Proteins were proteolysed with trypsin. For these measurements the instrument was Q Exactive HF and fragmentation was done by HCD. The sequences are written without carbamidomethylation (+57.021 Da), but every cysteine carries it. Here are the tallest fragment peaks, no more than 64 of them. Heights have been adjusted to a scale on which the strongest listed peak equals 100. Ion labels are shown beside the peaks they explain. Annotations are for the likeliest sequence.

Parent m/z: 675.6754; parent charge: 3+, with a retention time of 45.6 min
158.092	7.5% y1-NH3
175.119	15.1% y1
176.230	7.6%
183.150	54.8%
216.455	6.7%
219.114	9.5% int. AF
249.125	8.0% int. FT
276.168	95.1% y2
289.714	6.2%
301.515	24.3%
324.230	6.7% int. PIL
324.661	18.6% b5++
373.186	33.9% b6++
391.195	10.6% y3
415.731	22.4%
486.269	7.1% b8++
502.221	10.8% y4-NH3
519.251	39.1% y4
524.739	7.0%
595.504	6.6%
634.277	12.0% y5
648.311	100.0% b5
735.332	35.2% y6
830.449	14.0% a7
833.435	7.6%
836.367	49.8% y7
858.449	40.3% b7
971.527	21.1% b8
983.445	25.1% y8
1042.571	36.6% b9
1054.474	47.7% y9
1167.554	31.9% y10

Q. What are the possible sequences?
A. YRAEQPILAFTTDQDTR (near certain)

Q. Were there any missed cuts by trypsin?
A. Yes: after R2 (1 in all).